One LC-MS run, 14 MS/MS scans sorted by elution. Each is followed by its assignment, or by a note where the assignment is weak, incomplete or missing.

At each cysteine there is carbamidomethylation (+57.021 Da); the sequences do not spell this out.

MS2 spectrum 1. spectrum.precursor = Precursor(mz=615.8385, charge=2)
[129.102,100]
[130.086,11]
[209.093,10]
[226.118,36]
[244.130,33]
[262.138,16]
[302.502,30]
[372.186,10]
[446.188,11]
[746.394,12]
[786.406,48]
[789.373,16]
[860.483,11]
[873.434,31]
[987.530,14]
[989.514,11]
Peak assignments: 262.14 -> y2; 746.39 -> y6; 987.53 -> y8; 244.13 -> b2; 372.19 -> b3; 129.10 -> y1-H2O; 130.09 -> y1-NH3; 226.12 -> b2-H2O
Hits: {"DKQINELKDK": "strong, 90%"}
Protein match: WD repeat-containing protein 65 (100116509, A0A7M7IR64)
Location: 972-981
Order not fixed by the main ion series: D1-K2, N5-K8, D9-K10

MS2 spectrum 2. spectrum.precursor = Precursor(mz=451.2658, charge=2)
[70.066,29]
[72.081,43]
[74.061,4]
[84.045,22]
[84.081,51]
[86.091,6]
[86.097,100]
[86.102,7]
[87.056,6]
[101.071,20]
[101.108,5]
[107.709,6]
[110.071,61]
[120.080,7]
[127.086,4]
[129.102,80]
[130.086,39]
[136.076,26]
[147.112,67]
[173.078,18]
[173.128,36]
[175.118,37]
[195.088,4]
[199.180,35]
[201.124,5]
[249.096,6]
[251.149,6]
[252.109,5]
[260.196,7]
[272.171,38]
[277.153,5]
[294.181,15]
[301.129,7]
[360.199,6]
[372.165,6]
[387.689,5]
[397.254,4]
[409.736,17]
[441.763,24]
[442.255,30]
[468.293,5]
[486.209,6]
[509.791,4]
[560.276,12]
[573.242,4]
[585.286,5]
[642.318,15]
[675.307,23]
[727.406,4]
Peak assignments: nothing assigned
Hits: none found

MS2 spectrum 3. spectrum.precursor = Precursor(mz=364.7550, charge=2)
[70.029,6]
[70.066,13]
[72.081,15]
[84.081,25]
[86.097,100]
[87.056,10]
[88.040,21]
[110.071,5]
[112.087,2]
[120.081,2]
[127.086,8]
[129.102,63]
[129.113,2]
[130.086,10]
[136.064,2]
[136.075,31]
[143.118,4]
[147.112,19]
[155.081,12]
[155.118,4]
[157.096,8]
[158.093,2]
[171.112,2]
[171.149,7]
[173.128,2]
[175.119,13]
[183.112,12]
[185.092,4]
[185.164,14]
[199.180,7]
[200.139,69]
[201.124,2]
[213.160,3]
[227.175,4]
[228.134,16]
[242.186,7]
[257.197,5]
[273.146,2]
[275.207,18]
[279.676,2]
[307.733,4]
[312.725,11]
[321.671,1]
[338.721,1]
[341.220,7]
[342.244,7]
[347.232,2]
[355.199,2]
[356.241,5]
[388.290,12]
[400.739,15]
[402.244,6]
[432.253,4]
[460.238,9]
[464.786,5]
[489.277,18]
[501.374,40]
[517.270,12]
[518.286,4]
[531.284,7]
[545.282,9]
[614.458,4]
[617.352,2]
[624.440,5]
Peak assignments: nothing assigned
Hits: no confident match

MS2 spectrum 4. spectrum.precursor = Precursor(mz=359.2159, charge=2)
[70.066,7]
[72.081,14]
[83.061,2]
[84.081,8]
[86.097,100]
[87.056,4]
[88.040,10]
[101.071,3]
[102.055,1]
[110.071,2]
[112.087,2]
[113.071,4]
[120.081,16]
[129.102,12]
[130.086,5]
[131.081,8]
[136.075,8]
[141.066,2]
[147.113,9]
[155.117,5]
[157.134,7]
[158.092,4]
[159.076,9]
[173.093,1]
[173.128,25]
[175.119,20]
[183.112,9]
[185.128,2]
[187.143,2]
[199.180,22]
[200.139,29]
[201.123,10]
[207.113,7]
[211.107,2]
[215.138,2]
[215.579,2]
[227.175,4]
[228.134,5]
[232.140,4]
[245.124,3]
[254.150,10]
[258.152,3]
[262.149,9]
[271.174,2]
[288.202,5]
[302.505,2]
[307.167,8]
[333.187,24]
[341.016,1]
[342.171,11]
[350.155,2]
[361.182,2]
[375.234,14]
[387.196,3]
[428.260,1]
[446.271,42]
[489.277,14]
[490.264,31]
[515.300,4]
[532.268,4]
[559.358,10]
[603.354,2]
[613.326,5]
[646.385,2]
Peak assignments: 175.12 -> y1; 232.14 -> y2; 333.19 -> y3; 446.27 -> y4; 559.36 -> y5; 646.39 -> y6; 159.08 -> b2; 158.09 -> y1-NH3; 428.26 -> y4-H2O; 271.17 -> y5-H2O++; 141.07 -> b2-H2O; 254.15 -> b3-H2O; 131.08 -> a2; 86.10 -> immonium L/I; 112.09 -> immonium R-NH3
Hits: {"ASILTGR": "moderate, 65%", "ASIITGR": "very weak, 30%"}

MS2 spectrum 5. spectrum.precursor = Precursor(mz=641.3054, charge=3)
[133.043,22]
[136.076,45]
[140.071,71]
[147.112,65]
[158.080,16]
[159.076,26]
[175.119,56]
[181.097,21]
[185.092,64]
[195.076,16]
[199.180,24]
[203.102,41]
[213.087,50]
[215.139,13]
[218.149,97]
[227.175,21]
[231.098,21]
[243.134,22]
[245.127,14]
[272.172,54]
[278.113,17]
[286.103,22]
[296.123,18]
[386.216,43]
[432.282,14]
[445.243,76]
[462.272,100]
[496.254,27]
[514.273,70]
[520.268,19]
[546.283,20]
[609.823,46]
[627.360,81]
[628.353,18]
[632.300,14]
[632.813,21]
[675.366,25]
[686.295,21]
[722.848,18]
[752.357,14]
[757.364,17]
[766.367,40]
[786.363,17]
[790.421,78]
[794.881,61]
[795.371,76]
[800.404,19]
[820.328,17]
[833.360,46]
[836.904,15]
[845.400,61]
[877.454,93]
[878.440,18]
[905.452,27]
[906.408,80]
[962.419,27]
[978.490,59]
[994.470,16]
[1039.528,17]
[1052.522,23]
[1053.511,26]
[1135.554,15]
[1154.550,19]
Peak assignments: nothing assigned
Hits: none found

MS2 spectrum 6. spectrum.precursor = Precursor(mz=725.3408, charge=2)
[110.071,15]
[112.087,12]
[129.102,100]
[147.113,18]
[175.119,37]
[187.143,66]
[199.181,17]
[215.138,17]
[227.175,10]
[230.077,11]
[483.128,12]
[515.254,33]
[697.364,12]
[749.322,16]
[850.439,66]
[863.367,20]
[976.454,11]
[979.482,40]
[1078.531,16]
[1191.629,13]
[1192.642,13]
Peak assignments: nothing assigned
Hits: unknown

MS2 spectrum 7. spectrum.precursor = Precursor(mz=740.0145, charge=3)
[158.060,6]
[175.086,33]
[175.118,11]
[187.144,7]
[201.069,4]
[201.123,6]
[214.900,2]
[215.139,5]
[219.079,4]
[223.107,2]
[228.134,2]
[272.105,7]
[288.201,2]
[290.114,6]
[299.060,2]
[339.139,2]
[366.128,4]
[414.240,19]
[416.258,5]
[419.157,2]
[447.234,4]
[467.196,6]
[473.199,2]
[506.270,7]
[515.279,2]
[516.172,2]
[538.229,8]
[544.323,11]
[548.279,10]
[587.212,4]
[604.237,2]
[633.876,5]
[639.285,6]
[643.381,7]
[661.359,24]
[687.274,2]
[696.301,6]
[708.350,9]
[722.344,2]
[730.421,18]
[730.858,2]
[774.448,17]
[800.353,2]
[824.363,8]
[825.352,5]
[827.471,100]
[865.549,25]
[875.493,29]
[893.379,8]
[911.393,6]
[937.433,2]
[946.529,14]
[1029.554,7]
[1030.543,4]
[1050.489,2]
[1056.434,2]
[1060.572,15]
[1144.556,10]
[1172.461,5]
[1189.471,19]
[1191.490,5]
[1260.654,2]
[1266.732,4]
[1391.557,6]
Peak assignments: nothing assigned
Hits: unknown

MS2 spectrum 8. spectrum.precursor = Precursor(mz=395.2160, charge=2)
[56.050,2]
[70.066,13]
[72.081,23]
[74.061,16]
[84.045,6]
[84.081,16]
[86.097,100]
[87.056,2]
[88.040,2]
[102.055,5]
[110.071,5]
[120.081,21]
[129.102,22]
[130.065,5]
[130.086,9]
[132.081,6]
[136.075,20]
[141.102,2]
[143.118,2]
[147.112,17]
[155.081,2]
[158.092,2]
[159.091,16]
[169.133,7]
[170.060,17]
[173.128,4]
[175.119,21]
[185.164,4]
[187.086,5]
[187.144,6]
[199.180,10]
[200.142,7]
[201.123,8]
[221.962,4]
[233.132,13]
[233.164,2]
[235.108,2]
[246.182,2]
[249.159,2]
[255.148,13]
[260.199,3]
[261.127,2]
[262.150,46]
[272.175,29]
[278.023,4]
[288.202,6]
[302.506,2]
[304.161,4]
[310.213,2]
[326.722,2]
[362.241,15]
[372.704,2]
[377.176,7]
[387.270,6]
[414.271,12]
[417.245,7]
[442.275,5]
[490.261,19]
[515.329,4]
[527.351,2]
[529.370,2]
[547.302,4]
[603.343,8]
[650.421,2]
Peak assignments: nothing assigned
Hits: unassigned

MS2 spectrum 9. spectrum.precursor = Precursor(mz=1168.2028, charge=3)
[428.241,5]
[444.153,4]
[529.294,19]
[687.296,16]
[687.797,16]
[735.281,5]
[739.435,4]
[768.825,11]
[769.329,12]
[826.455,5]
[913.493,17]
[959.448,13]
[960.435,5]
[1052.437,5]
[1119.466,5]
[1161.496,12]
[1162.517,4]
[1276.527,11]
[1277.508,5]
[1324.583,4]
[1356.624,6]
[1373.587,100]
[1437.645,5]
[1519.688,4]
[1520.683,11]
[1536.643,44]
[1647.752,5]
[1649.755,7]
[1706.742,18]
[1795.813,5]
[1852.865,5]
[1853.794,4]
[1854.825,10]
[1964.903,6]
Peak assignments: nothing assigned
Hits: no reliable match

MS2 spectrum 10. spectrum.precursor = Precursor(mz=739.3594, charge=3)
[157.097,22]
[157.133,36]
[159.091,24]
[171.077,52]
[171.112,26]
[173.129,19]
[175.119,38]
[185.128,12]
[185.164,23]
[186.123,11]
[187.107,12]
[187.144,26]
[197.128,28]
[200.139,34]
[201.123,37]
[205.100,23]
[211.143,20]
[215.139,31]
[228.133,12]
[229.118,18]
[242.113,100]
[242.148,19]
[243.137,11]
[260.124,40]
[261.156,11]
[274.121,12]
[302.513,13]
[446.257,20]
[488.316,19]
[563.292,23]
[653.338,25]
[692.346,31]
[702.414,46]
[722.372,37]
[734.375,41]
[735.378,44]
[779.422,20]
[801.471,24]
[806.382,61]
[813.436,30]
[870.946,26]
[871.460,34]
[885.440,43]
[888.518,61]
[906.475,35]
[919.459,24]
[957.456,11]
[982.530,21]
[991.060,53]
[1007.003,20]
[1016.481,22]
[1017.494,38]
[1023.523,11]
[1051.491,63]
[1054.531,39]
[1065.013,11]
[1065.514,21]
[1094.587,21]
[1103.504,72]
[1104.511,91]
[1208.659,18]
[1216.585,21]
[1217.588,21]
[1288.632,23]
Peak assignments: nothing assigned
Hits: no reliable match

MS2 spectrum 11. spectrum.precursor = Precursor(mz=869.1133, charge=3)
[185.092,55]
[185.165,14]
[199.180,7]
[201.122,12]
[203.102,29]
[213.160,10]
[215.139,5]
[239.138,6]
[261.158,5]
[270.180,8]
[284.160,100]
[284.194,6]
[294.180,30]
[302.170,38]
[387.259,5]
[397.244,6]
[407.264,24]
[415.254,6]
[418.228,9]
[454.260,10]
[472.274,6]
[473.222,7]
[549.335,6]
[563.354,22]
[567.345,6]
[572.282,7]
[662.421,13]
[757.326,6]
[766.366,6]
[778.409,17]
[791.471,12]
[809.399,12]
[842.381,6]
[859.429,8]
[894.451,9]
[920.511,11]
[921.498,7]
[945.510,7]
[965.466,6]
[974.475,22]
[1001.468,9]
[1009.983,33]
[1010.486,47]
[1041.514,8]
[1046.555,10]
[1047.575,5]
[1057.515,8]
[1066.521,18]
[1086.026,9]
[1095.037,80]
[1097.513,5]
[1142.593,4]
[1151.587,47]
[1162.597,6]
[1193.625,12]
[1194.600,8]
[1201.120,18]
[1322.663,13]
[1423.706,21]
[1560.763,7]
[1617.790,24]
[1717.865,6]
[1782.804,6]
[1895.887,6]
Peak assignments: nothing assigned
Hits: no reliable match

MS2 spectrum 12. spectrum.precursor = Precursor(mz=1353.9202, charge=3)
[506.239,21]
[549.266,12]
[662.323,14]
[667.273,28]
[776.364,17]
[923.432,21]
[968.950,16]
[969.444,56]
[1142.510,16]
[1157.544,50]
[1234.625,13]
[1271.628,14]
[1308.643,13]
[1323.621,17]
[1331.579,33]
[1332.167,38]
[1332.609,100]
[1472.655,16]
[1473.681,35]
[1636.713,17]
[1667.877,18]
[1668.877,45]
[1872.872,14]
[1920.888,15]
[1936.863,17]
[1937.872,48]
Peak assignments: nothing assigned
Hits: no reliable match

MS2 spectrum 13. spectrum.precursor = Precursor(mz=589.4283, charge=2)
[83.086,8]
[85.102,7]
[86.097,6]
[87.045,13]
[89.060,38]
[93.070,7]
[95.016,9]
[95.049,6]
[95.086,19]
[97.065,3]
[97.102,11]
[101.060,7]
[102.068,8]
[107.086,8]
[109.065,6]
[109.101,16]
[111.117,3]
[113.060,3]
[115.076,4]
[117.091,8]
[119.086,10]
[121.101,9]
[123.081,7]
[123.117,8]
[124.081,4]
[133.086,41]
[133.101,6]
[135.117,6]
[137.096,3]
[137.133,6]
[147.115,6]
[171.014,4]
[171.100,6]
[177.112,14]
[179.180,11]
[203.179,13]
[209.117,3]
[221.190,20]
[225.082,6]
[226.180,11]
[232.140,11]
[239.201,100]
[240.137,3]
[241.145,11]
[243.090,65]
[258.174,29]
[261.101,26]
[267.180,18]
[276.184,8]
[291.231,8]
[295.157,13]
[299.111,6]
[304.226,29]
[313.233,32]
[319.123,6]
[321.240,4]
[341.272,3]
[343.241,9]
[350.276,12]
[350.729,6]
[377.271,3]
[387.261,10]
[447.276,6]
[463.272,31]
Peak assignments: nothing assigned
Hits: none found

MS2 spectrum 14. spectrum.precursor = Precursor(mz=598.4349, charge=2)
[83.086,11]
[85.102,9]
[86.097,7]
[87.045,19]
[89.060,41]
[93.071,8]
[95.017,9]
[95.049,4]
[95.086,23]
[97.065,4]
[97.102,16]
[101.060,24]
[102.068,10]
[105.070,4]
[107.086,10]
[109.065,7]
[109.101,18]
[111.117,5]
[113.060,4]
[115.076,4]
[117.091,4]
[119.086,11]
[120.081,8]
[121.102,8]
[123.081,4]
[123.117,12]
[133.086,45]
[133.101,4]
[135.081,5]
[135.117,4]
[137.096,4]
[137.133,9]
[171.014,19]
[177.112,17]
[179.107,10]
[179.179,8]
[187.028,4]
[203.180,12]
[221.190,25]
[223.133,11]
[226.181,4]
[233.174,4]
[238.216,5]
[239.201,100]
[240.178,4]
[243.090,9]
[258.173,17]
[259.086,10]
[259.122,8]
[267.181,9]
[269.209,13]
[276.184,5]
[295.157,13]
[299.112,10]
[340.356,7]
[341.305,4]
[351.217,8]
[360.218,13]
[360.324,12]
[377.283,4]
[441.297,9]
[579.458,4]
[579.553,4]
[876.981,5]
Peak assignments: nothing assigned
Hits: unknown

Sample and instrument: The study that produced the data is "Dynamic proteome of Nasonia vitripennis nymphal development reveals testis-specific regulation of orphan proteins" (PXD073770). Sample from Nasonia vitripennis. The digest was prepared with trypsin. Which instrument? Q Exactive HF.